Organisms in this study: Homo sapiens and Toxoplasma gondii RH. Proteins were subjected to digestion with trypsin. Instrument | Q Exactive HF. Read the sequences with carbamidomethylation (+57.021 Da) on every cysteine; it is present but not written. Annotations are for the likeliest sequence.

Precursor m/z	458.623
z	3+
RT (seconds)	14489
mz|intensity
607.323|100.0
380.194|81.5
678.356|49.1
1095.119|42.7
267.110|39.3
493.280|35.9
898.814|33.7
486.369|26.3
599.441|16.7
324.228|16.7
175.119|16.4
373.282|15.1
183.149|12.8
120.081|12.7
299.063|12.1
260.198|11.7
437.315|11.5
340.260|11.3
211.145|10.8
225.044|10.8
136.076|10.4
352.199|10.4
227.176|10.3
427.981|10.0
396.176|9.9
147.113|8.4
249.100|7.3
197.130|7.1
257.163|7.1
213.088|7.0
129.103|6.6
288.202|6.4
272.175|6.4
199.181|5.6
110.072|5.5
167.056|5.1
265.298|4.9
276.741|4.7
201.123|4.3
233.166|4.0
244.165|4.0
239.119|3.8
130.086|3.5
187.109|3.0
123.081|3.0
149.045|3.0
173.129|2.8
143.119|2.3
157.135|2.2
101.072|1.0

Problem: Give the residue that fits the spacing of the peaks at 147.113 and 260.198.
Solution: The gap amounts to 113.085; the matching residue is leucine or isoleucine (L/I) at residue mass 113.084.

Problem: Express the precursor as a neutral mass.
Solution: 1372.847 Da. Working: subtract the proton mass 1.00728 from the m/z, then multiply by 3.

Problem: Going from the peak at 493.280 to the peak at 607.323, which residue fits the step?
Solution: Gap 114.043: asparagine (N), residue mass 114.043.

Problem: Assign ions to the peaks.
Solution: {"147.113": "y1 +K", "260.198": "y2 +L", "373.282": "y3 +L", "486.369": "y4 +I", "267.110": "b2 +[Acetyl]-SH", "380.194": "b3 +L", "493.280": "b4 +L", "607.323": "b5 +N", "678.356": "b6 +A", "129.103": "y1-H2O", "130.086": "y1-NH3", "249.100": "b2-H2O", "352.199": "a3", "183.149": "internal PI-CO", "199.181": "internal LL-CO", "211.145": "internal PI", "227.176": "internal LL", "324.228": "internal PII", "340.260": "internal IIL", "437.315": "internal PIIL", "110.072": "imm H"}

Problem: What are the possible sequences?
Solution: [Acetyl]-SHLLNAPIILLK [99%]

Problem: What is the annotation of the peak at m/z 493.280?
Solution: At m/z 493.280: b4, corresponding to the first 4 residues (SHLL), charge 1+.

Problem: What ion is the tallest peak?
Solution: m/z 607.323 is assigned as b5, that is, the first 5 residues (SHLLN), charge 1+.

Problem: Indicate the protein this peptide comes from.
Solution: T-complex protein 1 subunit eta (BN1205_054440, A0A125YFZ4, Toxoplasma gondii), residues 2 to 13.